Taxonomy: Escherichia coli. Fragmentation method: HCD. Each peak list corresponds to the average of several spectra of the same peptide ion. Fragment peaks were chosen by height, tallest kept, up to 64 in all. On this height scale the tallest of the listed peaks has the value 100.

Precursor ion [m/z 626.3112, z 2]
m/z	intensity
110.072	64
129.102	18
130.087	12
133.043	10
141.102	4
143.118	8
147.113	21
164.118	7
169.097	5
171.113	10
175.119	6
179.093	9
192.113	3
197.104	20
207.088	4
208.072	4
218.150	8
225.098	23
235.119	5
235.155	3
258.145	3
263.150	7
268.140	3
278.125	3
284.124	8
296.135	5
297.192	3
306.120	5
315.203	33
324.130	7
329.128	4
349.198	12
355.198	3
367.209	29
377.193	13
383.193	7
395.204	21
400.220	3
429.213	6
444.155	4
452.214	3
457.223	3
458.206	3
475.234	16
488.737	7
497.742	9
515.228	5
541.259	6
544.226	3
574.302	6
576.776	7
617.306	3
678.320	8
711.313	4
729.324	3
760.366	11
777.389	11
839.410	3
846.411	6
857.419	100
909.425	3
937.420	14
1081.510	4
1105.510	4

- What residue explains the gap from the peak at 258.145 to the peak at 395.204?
  The separation is 137.059, consistent with histidine (H) at residue mass 137.059.

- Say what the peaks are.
  - 147.113: y(1) +K
- 218.150: y(2) +A
- 315.203: y(3) +P
- 475.234: y(4) +C[Carbamidomethyl]
- 574.302: y(5) +V
- 760.366: y(7) +GE
- 857.419: y(8) +P
- 429.213: y(8) 2+
- 497.742: y(9) 2+ +H
- 1081.510: y(10) +S
- 541.259: y(10) 2+
- 576.776: y(11) 2+ +A
- 171.113: b(2) +VA
- 258.145: b(3) +S
- 395.204: b(4) +H
- 678.320: b(7) +PGE
- 777.389: b(8) +V
- 937.420: b(9) +C[Carbamidomethyl]
- 1105.510: b(11) +PA
- 129.102: y(1)-H2O
- 130.087: y(1)-NH3
- 297.192: y(3)-H2O
- 457.223: y(4)-H2O
- 458.206: y(4)-NH3
- 839.410: y(8)-H2O
- 488.737: y(9)-H2O 2+
- 377.193: b(4)-H2O
- 143.118: a(2)
- 367.209: a(4)
- 909.425: a(9)
- 617.306: parent-H2O 2+
- 141.102: int PA-CO
- 169.097: int PA
- 197.104: int SH-CO
- 207.088: int SH-H2O
- 225.098: int SH
- 235.119: int HP
- 278.125: int ASH-H2O
- 284.124: int PGE
- 296.135: int ASH
- 329.128: int C[Carbamidomethyl]PA
- 383.193: int PGEV
- 110.072: immonium H
- 133.043: immonium C(cam)

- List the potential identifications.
  1. VASHPGEVC[Carbamidomethyl]PAK (prob. 99%)

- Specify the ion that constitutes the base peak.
  The peak at m/z 857.419 is the ion y(8), which here means the last 8 residues (PGEVCPAK), charge 1+.

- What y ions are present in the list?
  y1, y2, y3, y4, y5, y7, y8, y9, y10 and y11.

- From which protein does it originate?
  Alkyl hydroperoxide reductase C (ahpC, P0AE08), residues 158 to 169.

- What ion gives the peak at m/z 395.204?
  What appears at m/z 395.204 is b(4), namely the first 4 residues (VASH), charge 1+.